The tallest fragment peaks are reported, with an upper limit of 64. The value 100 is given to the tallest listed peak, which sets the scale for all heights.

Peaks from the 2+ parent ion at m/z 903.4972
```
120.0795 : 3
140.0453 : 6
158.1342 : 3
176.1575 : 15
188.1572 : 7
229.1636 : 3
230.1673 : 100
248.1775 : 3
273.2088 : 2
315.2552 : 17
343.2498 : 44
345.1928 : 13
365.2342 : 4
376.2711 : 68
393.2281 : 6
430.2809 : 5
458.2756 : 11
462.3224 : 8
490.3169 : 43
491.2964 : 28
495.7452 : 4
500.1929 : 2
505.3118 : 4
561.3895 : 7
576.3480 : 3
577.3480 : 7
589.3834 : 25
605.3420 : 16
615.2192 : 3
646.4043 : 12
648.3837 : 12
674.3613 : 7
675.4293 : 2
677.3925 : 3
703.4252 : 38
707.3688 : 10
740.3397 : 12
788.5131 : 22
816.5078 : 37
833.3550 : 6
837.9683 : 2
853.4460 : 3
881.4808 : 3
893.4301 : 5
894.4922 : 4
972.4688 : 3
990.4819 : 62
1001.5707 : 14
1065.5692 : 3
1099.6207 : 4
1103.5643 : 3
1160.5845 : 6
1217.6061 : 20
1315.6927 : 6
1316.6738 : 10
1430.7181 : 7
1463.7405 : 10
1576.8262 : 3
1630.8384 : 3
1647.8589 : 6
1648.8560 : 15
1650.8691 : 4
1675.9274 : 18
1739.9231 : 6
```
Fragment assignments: cleaved tag (230.1673), y1 (376.2711), y7 (990.4819), b1 (343.2498), b2 (490.3169), b5 (703.4252), b6 (816.5078), y2 (491.2964), b3 (589.3834), a6 (788.5131), y10 (1217.6061), a1 (315.2552), b4 (646.4043), y4 (707.3688), y12 (1463.7405), y11 (1316.6738), a2 (462.3224), a3 (561.3895), b12 (1430.7181), b11 (1315.6927), y9 (1160.5845), y6 (893.4301), prec-H2O^2 (894.4922), y7^2 (495.7452), b9 (1099.6207), int PGETDD (615.2192), F immonium (120.0795), y8 (1103.5643), y7-H2O (972.4688), int PGETD (500.1929), a5 (675.4293)
Candidate: [TMT6plex]-LFVGGLPGETDDK[TMT6plex]
Est. probability: 99%
Calculated mass: 1804.9977 Da
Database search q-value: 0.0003
Residues whose order the peaks leave open: G8-E9, T10-D11

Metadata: Sample origin: Nematostella vectensis. Peptides were produced with trypsin as the protease. Source instrument: Q Exactive.